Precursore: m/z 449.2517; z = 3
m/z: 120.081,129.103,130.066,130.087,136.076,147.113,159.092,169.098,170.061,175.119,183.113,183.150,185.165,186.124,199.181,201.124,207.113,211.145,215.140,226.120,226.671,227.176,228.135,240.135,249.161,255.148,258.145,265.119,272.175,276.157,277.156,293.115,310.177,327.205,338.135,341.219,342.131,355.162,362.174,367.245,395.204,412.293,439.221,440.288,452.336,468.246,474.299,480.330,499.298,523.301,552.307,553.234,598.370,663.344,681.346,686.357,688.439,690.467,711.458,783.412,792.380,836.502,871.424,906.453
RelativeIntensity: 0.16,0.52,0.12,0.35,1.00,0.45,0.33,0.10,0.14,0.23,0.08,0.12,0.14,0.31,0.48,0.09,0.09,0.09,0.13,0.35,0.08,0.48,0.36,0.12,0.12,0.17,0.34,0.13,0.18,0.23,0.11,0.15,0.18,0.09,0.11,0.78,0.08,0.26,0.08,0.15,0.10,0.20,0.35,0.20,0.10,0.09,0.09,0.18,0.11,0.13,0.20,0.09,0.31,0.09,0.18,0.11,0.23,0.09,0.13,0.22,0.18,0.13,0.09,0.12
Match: ILNVPQELYEK
Reliability: near certain, 99%
Close rivals: none
Modifications: none | Formula: C62H100N14O19 | Mass error: +3.2 ppm | Explained intensity: 60% | From protein: Acetyl-CoA carboxylase 1 (ACACA, Q13085) | Species: Homo sapiens | Measured neutral mass: 1344.733 Da | Stretches of unproven order: P5-Q6
Fragment ions: 129.103 (y1-H2O) | 130.066 (y2-NH3^2) | 130.087 (y1-NH3) | 136.076 (Y immonium) | 147.113 (y1) | 199.181 (a2) | 226.120 (int. PQ) | 227.176 (b2) | 228.135 (int. LN) | 249.161 (int. LY-CO) | 258.145 (y2-H2O) | 265.119 (int. YE-CO) | 276.157 (y2) | 277.156 (int. LY) | 293.115 (int. YE) | 327.205 (int. LNV) | 341.219 (b3) | 355.162 (int. PQE) | 412.293 (a4) | 439.221 (y3) | 440.288 (b4) | 468.246 (int. PQEL) | 552.307 (y4) | 663.344 (y5-H2O) | 681.346 (y5) | 792.380 (y6-NH3) | 906.453 (y7)
Probably co-isolated: HMFHVAWVDPEDPYKGYR [z=5] - 175.119 (y1) | 395.204 (y3) | 523.301 (y4) | 553.234 (b4) | 783.412 (y6)

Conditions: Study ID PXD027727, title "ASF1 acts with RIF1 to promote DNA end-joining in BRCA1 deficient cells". Sample species: Homo sapiens. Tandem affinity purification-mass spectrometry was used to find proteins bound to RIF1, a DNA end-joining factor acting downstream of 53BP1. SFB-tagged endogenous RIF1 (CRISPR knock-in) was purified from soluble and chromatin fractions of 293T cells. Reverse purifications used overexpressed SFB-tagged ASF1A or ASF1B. The sample: strain: HEK293T; material: cells; genotype: SFB tag knock-in at endogenous RIF1 N-terminus; treatment: bait: SFB-RIF1; extract: soluble fraction, tandem affinity purification. Digested with trypsin. Instrument and fragmentation method: Q Exactive HF, HCD.